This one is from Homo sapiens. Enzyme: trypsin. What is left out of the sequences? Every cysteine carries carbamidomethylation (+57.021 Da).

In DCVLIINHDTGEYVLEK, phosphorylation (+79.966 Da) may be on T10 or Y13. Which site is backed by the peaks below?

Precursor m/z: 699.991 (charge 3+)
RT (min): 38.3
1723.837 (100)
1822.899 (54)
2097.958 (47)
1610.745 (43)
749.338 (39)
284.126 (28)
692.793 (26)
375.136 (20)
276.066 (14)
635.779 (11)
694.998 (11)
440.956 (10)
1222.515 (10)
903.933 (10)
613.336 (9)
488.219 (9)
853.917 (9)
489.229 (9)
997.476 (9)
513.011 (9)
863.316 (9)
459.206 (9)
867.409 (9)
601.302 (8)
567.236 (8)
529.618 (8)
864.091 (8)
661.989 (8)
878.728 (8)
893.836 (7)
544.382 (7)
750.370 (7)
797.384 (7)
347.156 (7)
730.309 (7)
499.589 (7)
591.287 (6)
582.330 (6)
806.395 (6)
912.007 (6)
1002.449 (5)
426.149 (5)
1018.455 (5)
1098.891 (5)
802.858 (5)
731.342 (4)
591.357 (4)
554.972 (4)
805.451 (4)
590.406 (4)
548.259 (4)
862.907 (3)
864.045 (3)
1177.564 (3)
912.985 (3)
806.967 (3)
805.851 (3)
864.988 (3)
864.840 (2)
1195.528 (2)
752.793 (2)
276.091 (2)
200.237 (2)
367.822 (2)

The site is Y13, that is, DCVLIINHDTGEY(+79.97)VLEK. Checked against y(7)^2+ at 459.206, b(10)^2+ at 591.287 and y(5) at 731.342: Y13 fits, no fit for T10.

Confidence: very high, 99%
Interpreted peaks: 731.34 = y(5), 459.21 = y(7)^2+, 1018.46 = y(8), 567.24 = y(9)^2+, 635.78 = y(10)^2+, 692.79 = y(11)^2+, 749.34 = y(12)^2+, 1610.75 = y(13), 1723.84 = y(14), 1822.90 = y(15), 276.07 = b(2), 375.14 = b(3), 488.22 = b(4), 601.30 = b(5), 591.29 = b(10)^2+, 853.92 = y(14)-NH3^2+, 2097.96 = prec